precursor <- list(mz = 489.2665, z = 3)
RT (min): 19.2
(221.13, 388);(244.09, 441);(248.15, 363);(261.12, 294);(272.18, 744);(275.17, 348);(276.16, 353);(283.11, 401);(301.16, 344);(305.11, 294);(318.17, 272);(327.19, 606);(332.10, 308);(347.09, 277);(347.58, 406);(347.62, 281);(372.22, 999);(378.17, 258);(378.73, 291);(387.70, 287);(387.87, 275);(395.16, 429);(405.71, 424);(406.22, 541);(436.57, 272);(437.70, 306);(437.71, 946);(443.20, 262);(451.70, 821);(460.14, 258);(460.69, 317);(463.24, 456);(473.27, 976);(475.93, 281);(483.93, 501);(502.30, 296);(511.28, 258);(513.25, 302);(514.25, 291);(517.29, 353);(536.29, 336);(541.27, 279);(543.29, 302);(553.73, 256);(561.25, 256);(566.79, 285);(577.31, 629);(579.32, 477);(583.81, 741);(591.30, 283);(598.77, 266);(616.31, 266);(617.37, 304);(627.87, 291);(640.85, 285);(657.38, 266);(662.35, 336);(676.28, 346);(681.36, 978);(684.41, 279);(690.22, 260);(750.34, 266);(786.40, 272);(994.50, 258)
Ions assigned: 275.17 = y3+ | 372.22 = y4+ | 473.27 = y5+ | 681.36 = y7+ | 405.71 = y8++ | 583.81 = y11++ | 543.29 = b4+ | 616.31 = b11-NH3++ | 272.18 = a2+
Best candidate: WIKDIEAHTPGAK
Probability: 0.99
PTMs: none; Molecular formula: C67H104N18O19; Theoretical neutral mass: 1464.7725 Da; Precursor error: +3.5 ppm; Matched intensity: 23%; Cleavages seen: 7 of 12; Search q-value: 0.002; Precursor neutral mass: 1464.778 Da; Order not fixed by the main ion series: W1-I2, K3-D4, A7-H8, G11-K13

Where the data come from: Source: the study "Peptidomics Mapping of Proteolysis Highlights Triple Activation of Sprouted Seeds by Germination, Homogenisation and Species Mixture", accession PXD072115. For these measurements the instrument was timsTOF Pro.